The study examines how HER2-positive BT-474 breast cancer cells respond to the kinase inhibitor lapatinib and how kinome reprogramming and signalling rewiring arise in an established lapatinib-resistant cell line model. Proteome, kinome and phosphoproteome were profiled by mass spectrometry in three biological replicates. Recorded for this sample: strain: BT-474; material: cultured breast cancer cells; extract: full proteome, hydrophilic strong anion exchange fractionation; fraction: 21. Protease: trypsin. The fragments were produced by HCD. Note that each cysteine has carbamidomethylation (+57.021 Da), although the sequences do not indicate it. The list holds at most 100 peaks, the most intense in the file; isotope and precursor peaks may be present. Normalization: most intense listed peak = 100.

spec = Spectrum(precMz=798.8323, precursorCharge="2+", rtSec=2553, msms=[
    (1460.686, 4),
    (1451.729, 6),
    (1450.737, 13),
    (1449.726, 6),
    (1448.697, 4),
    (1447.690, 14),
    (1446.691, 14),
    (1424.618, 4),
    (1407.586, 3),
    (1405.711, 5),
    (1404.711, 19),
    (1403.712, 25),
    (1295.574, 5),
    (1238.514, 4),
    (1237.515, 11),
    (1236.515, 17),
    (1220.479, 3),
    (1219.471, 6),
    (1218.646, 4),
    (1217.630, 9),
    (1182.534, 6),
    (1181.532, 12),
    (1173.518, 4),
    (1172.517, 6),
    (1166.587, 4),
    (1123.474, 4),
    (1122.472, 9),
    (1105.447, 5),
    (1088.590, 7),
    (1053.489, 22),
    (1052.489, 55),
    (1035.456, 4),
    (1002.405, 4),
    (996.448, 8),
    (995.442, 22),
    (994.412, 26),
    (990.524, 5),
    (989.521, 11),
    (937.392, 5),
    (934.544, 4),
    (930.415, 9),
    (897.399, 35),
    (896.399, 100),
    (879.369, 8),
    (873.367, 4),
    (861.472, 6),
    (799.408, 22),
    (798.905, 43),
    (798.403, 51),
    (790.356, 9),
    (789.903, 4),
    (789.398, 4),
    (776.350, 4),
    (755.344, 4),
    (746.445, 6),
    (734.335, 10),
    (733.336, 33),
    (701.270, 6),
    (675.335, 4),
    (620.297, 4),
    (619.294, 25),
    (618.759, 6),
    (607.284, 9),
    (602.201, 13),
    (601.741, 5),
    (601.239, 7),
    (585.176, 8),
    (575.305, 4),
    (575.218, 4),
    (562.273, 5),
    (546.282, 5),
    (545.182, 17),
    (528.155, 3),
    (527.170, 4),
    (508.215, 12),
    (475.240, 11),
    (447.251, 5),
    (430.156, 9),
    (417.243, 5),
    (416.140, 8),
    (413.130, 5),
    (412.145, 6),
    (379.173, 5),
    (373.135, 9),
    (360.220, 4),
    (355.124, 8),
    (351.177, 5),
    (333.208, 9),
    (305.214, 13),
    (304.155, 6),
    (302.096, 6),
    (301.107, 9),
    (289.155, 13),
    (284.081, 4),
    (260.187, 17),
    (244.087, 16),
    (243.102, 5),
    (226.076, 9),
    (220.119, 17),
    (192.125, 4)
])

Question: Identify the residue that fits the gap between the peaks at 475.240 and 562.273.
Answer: That is a gap of 87.033, so it matches serine (S) (residue mass 87.032).

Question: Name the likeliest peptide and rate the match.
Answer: (+43.01)-EENEGVYNGSWGGR
ID confidence: 0.99

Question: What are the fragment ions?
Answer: b_2 at 302.096, int ENE-H2O at 355.124, int ENE at 373.135, b_3 at 416.140, int ENEG at 430.156, y_4 at 475.240, b_4-H2O at 527.170, b_4-NH3 at 528.155, b_4 at 545.182, y_5 at 562.273, b_5-NH3 at 585.176, b_5 at 602.201, y_6 at 619.294, y_6 isotope at 620.297, b_6 at 701.270, y_7 at 733.336, y_7 isotope at 734.335, y_8-NH3 at 879.369, y_8 at 896.399, y_8 isotope at 897.399, y_10-NH3 at 1035.456, y_10 at 1052.489, y_10 isotope at 1053.489, y_11 at 1181.532, y_11 isotope at 1182.534, y_12 at 1295.574, y_13-NH3 at 1407.586, y_13 at 1424.618

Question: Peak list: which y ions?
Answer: y4, y5, y6, y7, y8, y10, y11, y12 and y13.